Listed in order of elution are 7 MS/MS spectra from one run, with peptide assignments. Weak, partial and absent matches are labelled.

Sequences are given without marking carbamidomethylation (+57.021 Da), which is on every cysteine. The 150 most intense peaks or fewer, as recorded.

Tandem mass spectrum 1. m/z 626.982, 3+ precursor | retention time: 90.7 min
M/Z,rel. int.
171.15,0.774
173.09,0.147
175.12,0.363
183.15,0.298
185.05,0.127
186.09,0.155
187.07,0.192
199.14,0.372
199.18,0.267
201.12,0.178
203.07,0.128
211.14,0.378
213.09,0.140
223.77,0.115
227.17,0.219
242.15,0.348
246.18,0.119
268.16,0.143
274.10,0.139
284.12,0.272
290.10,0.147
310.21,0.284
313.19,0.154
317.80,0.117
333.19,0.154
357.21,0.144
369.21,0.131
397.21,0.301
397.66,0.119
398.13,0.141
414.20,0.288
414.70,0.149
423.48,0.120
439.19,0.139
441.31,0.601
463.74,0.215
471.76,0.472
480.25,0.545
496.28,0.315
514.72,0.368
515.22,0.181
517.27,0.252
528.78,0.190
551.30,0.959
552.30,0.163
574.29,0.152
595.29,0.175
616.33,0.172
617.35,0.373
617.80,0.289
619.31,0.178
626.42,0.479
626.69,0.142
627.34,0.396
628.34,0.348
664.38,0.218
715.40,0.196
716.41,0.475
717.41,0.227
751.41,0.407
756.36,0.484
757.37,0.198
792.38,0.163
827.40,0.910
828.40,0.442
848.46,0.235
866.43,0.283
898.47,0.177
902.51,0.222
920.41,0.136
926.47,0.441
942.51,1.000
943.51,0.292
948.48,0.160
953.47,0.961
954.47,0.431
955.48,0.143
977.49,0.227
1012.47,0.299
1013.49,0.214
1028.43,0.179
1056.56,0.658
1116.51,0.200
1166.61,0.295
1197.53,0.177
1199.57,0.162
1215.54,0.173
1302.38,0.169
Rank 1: LRQN[Deamidated]GGEAVSDSLAFTGR - 0.95
Monoisotopic mass: 1877.9232 Da
Peaks accounted for: 175.12 (y1), 290.10 (int SDS), 333.19 (y3), 414.20 (b8(2+)), 414.70 (b8(2+) iso1), 463.74 (b9(2+)), 480.25 (y4), 551.30 (y5), 552.30 (y5 iso1), 664.38 (y6), 751.41 (y7), 756.36 (b7), 757.37 (b7 iso1), 827.40 (b8), 828.40 (b8 iso1), 866.43 (y8), 898.47 (a9), 926.47 (b9), 953.47 (y9), 954.47 (y9 iso1), 955.48 (y9 iso2), 1013.49 (b10), 1197.53 (b12-H2O)

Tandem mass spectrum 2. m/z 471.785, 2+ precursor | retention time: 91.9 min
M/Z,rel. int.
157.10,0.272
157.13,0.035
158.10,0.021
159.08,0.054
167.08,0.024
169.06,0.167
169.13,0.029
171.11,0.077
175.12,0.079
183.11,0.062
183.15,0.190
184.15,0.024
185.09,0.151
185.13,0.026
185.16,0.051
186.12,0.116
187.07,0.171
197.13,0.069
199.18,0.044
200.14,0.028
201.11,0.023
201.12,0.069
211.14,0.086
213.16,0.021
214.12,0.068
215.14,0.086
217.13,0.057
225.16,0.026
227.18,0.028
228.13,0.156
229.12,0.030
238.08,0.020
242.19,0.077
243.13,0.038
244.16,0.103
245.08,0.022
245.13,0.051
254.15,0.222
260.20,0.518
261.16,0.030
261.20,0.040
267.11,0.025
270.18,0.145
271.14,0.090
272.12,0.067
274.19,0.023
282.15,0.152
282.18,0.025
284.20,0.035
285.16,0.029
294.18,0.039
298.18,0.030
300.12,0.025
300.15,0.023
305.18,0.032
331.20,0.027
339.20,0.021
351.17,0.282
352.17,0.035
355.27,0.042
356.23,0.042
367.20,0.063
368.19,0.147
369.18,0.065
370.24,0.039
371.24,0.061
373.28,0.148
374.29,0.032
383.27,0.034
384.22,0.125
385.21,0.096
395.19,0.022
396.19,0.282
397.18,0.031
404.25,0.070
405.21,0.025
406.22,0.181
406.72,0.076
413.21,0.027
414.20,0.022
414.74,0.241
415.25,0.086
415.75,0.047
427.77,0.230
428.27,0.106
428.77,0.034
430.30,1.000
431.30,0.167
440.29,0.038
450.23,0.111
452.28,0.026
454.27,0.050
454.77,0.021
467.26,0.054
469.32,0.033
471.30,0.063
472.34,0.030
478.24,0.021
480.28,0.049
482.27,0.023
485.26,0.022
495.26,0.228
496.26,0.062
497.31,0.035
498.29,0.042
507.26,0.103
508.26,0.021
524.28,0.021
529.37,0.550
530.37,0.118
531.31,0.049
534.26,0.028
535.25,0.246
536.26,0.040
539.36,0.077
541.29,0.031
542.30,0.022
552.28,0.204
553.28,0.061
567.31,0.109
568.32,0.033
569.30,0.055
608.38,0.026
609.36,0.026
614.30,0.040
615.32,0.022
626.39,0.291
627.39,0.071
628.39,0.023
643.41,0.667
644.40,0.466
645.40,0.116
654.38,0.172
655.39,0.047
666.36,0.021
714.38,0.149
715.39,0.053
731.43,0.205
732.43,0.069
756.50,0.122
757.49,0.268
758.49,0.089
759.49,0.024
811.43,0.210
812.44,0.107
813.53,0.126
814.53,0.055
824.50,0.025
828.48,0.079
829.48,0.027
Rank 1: EGLNVGLIK - 0.99
Monoisotopic mass: 941.5546 Da
Peaks accounted for: 159.08 (a2), 169.06 (b2-H2O), 187.07 (b2), 242.19 (y2-H2O), 260.20 (y2), 261.20 (y2 iso1), 270.18 (int VGL), 271.14 (int NVG), 282.15 (b3-H2O), 284.20 (int GLI), 285.16 (int GLN), 300.15 (b3), 355.27 (y3-H2O), 370.24 (y7-NH3(2+)), 373.28 (y3), 374.29 (y3 iso1), 383.27 (int VGLI), 384.22 (int GLNV), 396.19 (b4-H2O), 414.20 (b4), 430.30 (y4), 431.30 (y4 iso1), 495.26 (b5-H2O), 496.26 (b5-H2O iso1), 529.37 (y5), 530.37 (y5 iso1), 552.28 (b6-H2O), 553.28 (b6-H2O iso1), 626.39 (y6-NH3), 627.39 (y6-NH3 iso1), 628.39 (y6-NH3 iso2), 643.41 (y6), 756.50 (y7)

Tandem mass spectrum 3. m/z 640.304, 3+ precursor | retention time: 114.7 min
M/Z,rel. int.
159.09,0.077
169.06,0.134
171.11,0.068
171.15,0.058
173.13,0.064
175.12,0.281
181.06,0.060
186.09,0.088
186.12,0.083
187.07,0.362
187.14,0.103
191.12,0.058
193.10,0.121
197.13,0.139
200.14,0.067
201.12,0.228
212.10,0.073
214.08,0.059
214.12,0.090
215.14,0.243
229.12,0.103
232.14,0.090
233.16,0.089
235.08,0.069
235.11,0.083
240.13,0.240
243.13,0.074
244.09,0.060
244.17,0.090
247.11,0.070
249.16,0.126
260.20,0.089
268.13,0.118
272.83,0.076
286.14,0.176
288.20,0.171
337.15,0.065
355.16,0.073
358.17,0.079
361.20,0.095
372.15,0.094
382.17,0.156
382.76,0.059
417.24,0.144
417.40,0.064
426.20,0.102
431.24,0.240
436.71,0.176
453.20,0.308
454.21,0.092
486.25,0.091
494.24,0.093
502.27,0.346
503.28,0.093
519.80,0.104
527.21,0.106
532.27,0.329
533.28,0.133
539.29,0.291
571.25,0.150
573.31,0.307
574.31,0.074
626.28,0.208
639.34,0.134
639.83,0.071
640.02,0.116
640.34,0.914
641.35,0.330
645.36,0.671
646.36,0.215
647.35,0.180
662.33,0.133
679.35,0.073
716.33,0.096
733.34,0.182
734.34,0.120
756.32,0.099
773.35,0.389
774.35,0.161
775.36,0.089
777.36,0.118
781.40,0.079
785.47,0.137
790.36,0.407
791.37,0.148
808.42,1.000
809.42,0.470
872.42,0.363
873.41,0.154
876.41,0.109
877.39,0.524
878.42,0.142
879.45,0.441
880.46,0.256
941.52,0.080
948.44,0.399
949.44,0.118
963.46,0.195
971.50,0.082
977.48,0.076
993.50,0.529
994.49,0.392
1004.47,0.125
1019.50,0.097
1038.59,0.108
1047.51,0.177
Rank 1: NPDAEVFVVASGCAAAQGR - 0.90
Monoisotopic mass: 1917.9003 Da
Peaks accounted for: 175.12 (y1), 212.10 (b2), 214.12 (int AAA), 232.14 (y2), 431.24 (y4), 502.27 (y5), 503.28 (y5 iso1), 527.21 (b5), 573.31 (y6), 574.31 (y6 iso1), 626.28 (b6), 733.34 (y7), 734.34 (y7 iso1), 756.32 (b7-NH3), 773.35 (b7), 774.35 (b7 iso1), 775.36 (b7 iso2), 790.36 (y8), 791.37 (y8 iso1), 872.42 (b8), 877.39 (y9), 948.44 (y10), 949.44 (y10 iso1), 971.50 (b9), 1047.51 (y11)

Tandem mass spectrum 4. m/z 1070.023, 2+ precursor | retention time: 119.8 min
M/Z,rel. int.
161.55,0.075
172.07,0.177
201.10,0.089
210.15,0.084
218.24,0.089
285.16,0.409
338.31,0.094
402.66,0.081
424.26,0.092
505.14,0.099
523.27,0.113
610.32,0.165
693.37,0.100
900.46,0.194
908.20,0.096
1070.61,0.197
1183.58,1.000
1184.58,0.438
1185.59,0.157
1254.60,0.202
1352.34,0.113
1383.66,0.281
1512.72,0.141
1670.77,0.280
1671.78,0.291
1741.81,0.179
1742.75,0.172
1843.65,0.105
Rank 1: GNLLAGTEEAPGETIYYQGR - 0.99
Monoisotopic mass: 2138.0280 Da
Peaks accounted for: 172.07 (b2), 285.16 (b3), 523.27 (y4), 610.32 (b7-NH3), 900.46 (y7), 1183.58 (y10), 1184.58 (y10 iso1), 1254.60 (y11), 1383.66 (y12), 1512.72 (y13), 1670.77 (y15), 1671.78 (y15 iso1), 1741.81 (y16)

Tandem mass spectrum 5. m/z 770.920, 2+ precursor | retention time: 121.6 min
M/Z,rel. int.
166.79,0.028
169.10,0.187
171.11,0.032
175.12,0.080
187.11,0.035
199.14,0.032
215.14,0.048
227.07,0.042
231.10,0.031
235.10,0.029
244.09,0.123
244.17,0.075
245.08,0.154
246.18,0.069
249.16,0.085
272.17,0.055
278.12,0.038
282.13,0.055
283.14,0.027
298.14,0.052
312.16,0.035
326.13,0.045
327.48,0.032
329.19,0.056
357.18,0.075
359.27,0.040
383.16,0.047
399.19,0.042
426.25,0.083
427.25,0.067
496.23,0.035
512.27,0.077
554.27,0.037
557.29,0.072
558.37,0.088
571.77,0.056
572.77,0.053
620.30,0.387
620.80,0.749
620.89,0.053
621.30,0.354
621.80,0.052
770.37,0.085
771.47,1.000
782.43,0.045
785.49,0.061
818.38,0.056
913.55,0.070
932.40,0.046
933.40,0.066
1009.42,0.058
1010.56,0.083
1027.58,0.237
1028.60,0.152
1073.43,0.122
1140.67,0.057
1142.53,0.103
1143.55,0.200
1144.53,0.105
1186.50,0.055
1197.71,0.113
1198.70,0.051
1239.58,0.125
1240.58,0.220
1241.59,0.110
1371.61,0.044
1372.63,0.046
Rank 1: EDVGINQNLAQLVK - 0.99
Monoisotopic mass: 1539.8257 Da
Peaks accounted for: 227.07 (b2-H2O), 245.08 (b2), 246.18 (y2), 326.13 (b3-H2O), 359.27 (y3), 383.16 (b4-H2O), 496.23 (b5-H2O), 558.37 (y5), 785.49 (y7), 913.55 (y8), 1010.56 (y9-NH3), 1027.58 (y9), 1140.67 (y10), 1197.71 (y11), 1198.70 (y11 iso1)

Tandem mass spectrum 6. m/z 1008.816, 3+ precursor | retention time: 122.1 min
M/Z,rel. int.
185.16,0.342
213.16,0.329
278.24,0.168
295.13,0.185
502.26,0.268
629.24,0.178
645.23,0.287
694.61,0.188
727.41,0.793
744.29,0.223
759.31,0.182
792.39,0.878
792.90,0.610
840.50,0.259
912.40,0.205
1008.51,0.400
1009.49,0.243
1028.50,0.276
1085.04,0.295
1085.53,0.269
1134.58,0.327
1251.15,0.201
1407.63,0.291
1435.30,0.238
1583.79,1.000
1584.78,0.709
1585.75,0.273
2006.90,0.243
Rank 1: IVDENGEVLEEN[Deamidated]VPECEEVLPKPETR - 0.80 / none of these - 0.20
Peaks accounted for: 185.16 (a2), 213.16 (b2), 502.26 (y4), 727.41 (y6), 744.29 (int PECEEV), 792.39 (y13(2+)), 792.90 (y13(2+) iso1), 840.50 (y7), 1028.50 (y17(2+)), 1085.04 (y18(2+)), 1134.58 (y19(2+)), 1583.79 (y13)

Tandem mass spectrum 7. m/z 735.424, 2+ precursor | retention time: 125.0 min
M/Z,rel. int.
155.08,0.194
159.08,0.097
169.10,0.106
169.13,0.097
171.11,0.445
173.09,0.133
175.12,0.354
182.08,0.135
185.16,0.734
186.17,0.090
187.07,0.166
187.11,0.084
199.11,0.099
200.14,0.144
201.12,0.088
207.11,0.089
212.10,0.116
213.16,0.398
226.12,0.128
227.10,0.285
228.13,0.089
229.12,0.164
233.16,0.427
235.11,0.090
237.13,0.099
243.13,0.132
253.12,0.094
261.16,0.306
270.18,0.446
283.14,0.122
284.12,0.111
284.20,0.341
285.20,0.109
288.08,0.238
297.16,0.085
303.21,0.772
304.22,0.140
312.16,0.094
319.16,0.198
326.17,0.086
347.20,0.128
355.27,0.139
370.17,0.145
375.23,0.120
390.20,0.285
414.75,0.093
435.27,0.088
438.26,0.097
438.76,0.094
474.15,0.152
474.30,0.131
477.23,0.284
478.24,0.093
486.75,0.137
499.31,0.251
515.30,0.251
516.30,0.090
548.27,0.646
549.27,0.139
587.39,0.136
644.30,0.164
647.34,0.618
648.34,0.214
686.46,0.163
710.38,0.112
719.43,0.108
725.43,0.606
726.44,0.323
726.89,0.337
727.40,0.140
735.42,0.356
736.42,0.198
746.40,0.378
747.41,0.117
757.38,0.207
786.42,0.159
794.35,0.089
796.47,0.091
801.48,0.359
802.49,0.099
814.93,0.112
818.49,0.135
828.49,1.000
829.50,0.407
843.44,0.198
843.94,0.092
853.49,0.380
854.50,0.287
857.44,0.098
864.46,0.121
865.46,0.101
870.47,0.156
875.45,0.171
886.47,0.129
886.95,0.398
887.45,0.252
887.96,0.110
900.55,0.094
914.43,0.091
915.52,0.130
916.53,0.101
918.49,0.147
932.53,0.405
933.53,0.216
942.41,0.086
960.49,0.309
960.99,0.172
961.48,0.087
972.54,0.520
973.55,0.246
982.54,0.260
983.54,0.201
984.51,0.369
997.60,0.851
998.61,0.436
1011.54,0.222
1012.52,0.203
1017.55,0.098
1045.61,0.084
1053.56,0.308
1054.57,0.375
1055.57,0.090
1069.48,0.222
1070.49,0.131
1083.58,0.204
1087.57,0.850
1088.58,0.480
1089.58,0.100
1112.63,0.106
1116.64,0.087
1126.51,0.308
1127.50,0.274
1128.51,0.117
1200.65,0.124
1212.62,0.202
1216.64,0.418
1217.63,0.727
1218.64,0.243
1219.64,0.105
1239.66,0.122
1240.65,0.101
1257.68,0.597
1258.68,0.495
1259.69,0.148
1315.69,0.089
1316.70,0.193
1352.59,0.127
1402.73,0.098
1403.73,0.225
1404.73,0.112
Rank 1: IVGIDGSPASLIATR - 0.90
Monoisotopic mass: 1468.8249 Da
Peaks accounted for: 175.12 (y1), 185.16 (a2), 186.17 (a2 iso1), 213.16 (b2), 270.18 (b3), 347.20 (y3), 414.75 (y8(2+)), 735.42 (precursor(2+)), 828.49 (y8), 829.50 (y8 iso1), 915.52 (y9), 916.53 (y9 iso1), 972.54 (y10), 973.55 (y10 iso1), 1087.57 (y11), 1088.58 (y11 iso1), 1089.58 (y11 iso2), 1200.65 (y12), 1239.66 (y13-H2O), 1257.68 (y13), 1258.68 (y13 iso1), 1259.69 (y13 iso2)

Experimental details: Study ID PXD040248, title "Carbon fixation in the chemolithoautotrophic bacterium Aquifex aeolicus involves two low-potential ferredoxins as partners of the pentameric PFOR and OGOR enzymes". Material from Aquifex aeolicus was analysed. Experimental condition: strain: VF5; material: cells; medium: SME mineral medium with thiosulfate under H2/CO2; time: late exponential phase; extract: total protein extract (5% SDS), S-Trap digestion. The digesting enzyme was trypsin. Instrument: Q Exactive, HCD.